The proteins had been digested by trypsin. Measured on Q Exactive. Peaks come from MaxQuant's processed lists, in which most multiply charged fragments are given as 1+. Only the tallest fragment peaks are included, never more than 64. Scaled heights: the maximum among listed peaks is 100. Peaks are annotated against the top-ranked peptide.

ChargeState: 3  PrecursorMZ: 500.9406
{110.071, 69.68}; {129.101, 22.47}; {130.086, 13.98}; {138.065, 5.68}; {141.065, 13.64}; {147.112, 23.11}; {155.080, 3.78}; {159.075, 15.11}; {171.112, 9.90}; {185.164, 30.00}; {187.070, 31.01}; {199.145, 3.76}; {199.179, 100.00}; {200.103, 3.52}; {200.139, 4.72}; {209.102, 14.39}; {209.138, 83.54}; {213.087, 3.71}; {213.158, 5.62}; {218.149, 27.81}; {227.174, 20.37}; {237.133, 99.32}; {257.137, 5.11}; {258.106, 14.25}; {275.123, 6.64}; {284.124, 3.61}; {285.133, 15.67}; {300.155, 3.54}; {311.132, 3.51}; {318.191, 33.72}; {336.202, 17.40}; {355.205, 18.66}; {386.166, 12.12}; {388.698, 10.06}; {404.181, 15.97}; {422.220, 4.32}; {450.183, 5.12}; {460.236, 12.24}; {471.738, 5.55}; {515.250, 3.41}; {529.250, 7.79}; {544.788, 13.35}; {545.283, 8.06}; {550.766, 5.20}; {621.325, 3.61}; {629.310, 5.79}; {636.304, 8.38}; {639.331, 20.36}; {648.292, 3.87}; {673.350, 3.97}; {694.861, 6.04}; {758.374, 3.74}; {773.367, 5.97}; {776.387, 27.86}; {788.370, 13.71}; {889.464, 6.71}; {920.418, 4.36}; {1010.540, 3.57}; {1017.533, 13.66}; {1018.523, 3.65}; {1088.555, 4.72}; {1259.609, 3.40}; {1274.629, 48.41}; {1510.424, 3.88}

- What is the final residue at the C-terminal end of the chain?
  The residue is lysine (K).

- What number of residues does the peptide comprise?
  14 residues in total.

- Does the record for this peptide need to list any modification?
  No, there is none to report.

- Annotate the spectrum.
  199.179 -> a2, 110.071 -> immonium H, 1274.629 -> y12, 187.070 -> GE internal, 776.387 -> y6, 218.149 -> y2, 147.112 -> y1, 129.101 -> y1-18, 227.174 -> b2, 639.331 -> y5, 355.205 -> y3, 285.133 -> HF internal, 159.075 -> GE-28 internal, 209.102 -> HA internal, 258.106 -> GEA internal, 130.086 -> y1-17, 1017.533 -> y9, 544.788 -> y10(2+), 388.698 -> y6(2+), 171.112 -> LG internal, 889.464 -> y7, 275.123 -> HH internal, 629.310 -> y12-17(2+), 257.137 -> HF-28 internal, 200.139 -> y2-18, 1088.555 -> y10, 300.155 -> LGE internal, 200.103 -> AGA internal

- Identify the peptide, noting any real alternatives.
  ILGEAGAIHHFHAK (0.99)

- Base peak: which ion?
  m/z 199.179 corresponds to a2, i.e. the first 2 residues (IL), charge 1+, minus CO.

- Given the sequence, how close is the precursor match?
  Calculated m/z: 500.9405; error: +0.2 ppm.